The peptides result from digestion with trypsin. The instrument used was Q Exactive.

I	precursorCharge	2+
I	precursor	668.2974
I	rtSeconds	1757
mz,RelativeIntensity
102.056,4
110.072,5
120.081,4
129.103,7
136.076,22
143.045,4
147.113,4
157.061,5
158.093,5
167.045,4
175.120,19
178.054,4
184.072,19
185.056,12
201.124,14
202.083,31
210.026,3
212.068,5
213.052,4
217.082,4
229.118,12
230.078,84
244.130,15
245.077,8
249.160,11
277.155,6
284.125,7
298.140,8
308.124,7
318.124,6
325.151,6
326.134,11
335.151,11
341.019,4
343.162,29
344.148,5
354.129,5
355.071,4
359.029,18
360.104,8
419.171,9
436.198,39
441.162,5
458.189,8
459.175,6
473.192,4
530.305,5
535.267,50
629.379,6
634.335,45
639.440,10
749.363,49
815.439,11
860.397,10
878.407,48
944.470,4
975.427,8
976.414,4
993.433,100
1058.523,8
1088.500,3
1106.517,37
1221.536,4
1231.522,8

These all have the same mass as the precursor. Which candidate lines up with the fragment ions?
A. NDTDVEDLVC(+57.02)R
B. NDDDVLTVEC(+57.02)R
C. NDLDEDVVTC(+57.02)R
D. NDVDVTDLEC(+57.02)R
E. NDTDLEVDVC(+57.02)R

Candidate C.

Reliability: 99%
Interpreted peaks:
102.056 → imm(E)
158.093 → y1-17
175.120 → y1
201.124 → VT internal
202.083 → a2
212.068 → b2-18
213.052 → b2-17
217.082 → DE-28 internal
229.118 → DL internal
230.078 → b2
245.077 → DE internal
318.124 → y2-17
325.151 → b3-18
326.134 → b3-17
335.151 → y2
343.162 → b3
344.148 → DLD internal
360.104 → DED internal
419.171 → y3-17
436.198 → y3
441.162 → b4-17
458.189 → b4
459.175 → DEDV internal
473.192 → DLDE internal
535.267 → y4
634.335 → y5
749.363 → y6
860.397 → y7-18
878.407 → y7
975.427 → y8-18
976.414 → y8-17
993.433 → y8
1088.500 → y9-18
1106.517 → y9
1221.536 → y10